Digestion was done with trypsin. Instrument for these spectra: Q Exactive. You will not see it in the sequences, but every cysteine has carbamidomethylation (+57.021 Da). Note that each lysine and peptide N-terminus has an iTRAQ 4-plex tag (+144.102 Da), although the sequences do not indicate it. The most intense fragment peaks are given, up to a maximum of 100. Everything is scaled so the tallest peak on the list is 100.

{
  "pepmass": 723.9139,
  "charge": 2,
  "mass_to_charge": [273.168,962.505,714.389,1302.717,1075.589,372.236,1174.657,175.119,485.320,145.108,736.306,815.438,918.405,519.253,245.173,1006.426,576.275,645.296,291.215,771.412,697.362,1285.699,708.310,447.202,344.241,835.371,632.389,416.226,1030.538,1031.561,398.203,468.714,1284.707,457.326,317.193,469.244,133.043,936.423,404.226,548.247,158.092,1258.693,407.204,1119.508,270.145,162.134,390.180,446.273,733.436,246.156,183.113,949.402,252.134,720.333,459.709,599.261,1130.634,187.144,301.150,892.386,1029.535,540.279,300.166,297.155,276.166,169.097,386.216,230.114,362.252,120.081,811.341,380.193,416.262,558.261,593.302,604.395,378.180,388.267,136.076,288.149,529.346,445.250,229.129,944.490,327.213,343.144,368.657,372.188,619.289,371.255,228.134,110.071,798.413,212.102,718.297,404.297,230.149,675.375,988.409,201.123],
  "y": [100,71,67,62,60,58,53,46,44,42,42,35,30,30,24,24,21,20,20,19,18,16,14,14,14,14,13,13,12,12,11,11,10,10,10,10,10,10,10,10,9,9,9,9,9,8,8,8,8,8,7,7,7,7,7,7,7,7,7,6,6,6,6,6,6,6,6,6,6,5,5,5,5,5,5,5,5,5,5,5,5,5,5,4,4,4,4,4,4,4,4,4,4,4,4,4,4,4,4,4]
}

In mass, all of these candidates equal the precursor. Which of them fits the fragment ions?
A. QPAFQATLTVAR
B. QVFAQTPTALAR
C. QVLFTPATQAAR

Answer: C, QVLFTPATQAAR. Ion types: b and y; matched: 5 for A, 6 for B and 15 for C.

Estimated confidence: 0.99
Interpreted peaks: 120.081 -> immonium F, 145.108 -> whole tag, 158.092 -> y1-NH3, 169.097 -> internal-PA, 175.119 -> y1, 212.102 -> internal-TQ-H2O, 229.129 -> y2-NH3, 230.114 -> internal-TQ, 245.173 -> a1, 246.156 -> y2, 252.134 -> internal-TPA-H2O, 270.145 -> internal-TPA, 273.168 -> b1, 300.166 -> y3-NH3, 301.150 -> internal-ATQ, 317.193 -> y3, 344.241 -> a2, 372.188 -> internal-ATQA, 372.236 -> b2, 398.203 -> internal-PATQ, 445.250 -> y4, 457.326 -> a3, 469.244 -> internal-PATQA, 485.320 -> b3, 540.279 -> internal-PATQAA, 604.395 -> a4, 632.389 -> b4, 697.362 -> y7-NH3, 714.389 -> y7, 733.436 -> b5, 798.413 -> y8-NH3, 815.438 -> y8, 944.490 -> y9-H2O, 962.505 -> y9, 1075.589 -> y10, 1130.634 -> b9, 1174.657 -> y11